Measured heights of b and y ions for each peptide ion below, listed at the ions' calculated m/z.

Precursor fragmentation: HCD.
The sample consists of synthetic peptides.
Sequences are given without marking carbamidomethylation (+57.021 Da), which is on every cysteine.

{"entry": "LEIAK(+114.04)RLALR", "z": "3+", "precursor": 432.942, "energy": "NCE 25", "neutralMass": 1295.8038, "mz_values": [175.12, 243.13, 435.79, 471.30, 527.85, 592.37], "intensity_values": [10, 160, 30, 220, 999, 529], "label": ["y1", "b2", "y6 2+", "y7 2+", "y8 2+", "y9 2+"]}

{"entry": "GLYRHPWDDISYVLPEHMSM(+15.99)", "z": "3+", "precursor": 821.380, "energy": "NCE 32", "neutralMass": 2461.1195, "mz_values": [166.05, 171.11, 362.70, 374.14, 384.13, 455.74, 490.28, 513.25, 521.18, 561.75, 570.76, 627.34, 650.23, 661.81, 670.82, 747.28, 752.35, 801.89, 860.36, 910.47, 959.43, 1025.50, 1122.50, 1140.52, 1146.51, 1209.53, 1253.61, 1322.61, 1340.64, 1503.70], "intensity_values": [40, 30, 20, 50, 80, 80, 160, 160, 170, 40, 999, 539, 30, 559, 370, 529, 150, 110, 220, 40, 80, 60, 70, 170, 30, 50, 40, 50, 30, 30], "label": ["y1", "b2", "b6 2+", "y6 2+", "y3", "b7 2+", "b4", "b8 2+", "y4", "y9 2+", "b9 2+", "b5", "y5", "y11 2+", "b11 2+", "y6", "b12 2+", "b13 2+", "y7", "b7", "y8", "b8", "y9", "b9", "y18 2+", "y10", "b10", "y11", "b11", "b12"]}

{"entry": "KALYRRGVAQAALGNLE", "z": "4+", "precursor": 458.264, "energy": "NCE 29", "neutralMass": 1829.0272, "mz_values": [148.06, 200.14, 261.14, 381.90, 405.58, 429.25, 432.21, 466.95, 485.96, 523.97, 561.67, 572.34, 607.86, 643.38, 699.92, 728.43, 785.45], "intensity_values": [859, 20, 150, 40, 150, 330, 20, 80, 90, 100, 50, 70, 320, 989, 270, 859, 999], "label": ["y1", "b2", "y2", "b10 3+", "b11 3+", "b12 3+", "y4", "b13 3+", "b14 3+", "b15 3+", "b16 3+", "b10 2+", "b11 2+", "b12 2+", "b13 2+", "b14 2+", "b15 2+"]}

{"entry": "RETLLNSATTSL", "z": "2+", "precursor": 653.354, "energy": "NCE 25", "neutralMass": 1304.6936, "mz_values": [132.10, 219.13, 320.18, 364.21, 387.20, 407.72, 421.23, 443.24, 492.27, 493.77, 500.28, 544.29, 579.30, 587.81, 613.37, 693.34, 727.41, 806.43, 814.44, 885.48, 986.53, 1087.57, 1174.61], "intensity_values": [134, 901, 390, 24, 24, 146, 195, 231, 61, 463, 146, 37, 475, 73, 378, 85, 341, 49, 292, 914, 999, 877, 110], "label": ["y1", "y2", "y3", "b6 2+", "b3", "b7 2+", "y4", "b8 2+", "y5", "b9 2+", "b4", "b10 2+", "y6", "b11 2+", "b5", "y7", "b6", "y8", "b7", "b8", "b9", "b10", "b11"]}

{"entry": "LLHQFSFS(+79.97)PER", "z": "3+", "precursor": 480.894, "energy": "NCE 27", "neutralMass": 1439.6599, "mz_values": [175.12, 227.18, 304.16, 358.14, 363.70, 364.23, 401.21, 492.29, 568.21, 607.75, 639.36, 664.30, 715.28, 726.39, 802.31], "intensity_values": [210, 60, 110, 130, 170, 220, 999, 190, 240, 50, 220, 70, 70, 310, 70], "label": ["y1", "b2", "y2", "y5 2+", "b6 2+", "b3", "y3", "b4", "y4", "y9 2+", "b5", "y10 2+", "y5", "b6", "y6"]}

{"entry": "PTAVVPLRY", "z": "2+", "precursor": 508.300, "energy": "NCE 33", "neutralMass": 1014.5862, "mz_values": [182.08, 199.11, 270.14, 274.66, 324.20, 338.18, 369.21, 451.27, 468.28, 548.32, 647.39, 746.46, 817.49, 918.54], "intensity_values": [50, 420, 430, 30, 10, 30, 330, 20, 50, 899, 629, 450, 999, 739], "label": ["y1", "b2", "b3", "y4 2+", "y5 2+", "y2", "b4", "y3", "b5", "y4", "y5", "y6", "y7", "y8"]}

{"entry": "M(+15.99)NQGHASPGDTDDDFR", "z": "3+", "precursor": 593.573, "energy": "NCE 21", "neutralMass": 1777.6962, "mz_values": [262.09, 322.19, 371.65, 384.66, 390.14, 420.18, 448.69, 506.20, 519.21, 552.24, 556.72, 562.73, 614.24, 667.27, 695.29, 729.27, 742.29, 759.32, 768.32, 883.34, 940.36, 1011.39, 1037.42], "intensity_values": [40, 280, 290, 50, 40, 40, 110, 250, 999, 140, 250, 210, 40, 250, 60, 210, 490, 110, 160, 110, 110, 40, 190], "label": ["b2", "y2", "b7 2+", "y6 2+", "b3", "b8 2+", "b9 2+", "b10 2+", "y9 2+", "y4", "b11 2+", "y10 2+", "b12 2+", "y5", "y13 2+", "b14 2+", "b7", "y14 2+", "y6", "y7", "y8", "b10", "y9"]}

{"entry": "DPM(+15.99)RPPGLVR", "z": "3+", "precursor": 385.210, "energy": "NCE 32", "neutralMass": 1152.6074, "mz_values": [175.12, 194.14, 213.09, 258.62, 271.18, 274.19, 319.70, 384.18, 387.27, 397.75, 444.29, 471.27, 516.22, 519.80, 541.35, 638.40], "intensity_values": [500, 17, 34, 52, 86, 241, 310, 34, 207, 999, 482, 551, 34, 52, 551, 534], "label": ["y1", "y3 2+", "b2", "b4 2+", "y5 2+", "y2", "y6 2+", "b7 2+", "y3", "y7 2+", "y4", "y8 2+", "b4", "y9 2+", "y5", "y6"]}